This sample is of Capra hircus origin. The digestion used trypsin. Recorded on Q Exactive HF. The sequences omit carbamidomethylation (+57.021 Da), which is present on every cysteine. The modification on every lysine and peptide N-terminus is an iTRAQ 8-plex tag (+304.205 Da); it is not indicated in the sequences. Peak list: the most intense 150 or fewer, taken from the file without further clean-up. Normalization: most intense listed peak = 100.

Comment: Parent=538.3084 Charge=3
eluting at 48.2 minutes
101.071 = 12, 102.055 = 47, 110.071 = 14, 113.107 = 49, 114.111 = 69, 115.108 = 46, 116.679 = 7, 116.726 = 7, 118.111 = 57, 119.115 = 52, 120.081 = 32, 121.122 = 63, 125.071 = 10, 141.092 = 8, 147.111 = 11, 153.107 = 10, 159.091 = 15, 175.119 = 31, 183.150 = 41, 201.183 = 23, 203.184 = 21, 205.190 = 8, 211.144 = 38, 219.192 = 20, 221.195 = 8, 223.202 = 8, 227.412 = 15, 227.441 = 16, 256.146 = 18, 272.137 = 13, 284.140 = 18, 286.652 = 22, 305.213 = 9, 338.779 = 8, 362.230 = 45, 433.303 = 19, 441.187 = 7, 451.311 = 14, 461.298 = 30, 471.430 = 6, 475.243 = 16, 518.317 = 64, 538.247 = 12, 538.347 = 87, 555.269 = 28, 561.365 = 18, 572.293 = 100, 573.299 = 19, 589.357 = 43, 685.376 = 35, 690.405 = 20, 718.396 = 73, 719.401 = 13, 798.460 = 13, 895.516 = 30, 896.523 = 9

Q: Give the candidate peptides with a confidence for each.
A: GVGAEPLLPWNR - 0.99

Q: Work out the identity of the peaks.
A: imm E at 102.055, reporter at 113.107, reporter at 114.111, reporter at 115.108, reporter at 118.111, reporter at 119.115, reporter at 121.122, imm W at 159.091, y1 at 175.119, internal PL-CO at 183.150, internal PL at 211.144, internal PW-CO at 256.146, y2-NH3 at 272.137, internal PW at 284.140, y4++ at 286.652, tag ion at 305.213, b1 at 362.230, a2 at 433.303, b2 at 461.298, y3 at 475.243, b3 at 518.317, y4-NH3 at 555.269, a4 at 561.365, y4 at 572.293, y4 isotope at 573.299, b4 at 589.357, y5 at 685.376, a5 at 690.405, b5 at 718.396, b5 isotope at 719.401, y6 at 798.460, y7 at 895.516, y7 isotope at 896.523

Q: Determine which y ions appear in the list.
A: y1, y3, y4, y5, y6 and y7.

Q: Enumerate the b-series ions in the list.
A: b1, b2, b3, b4 and b5.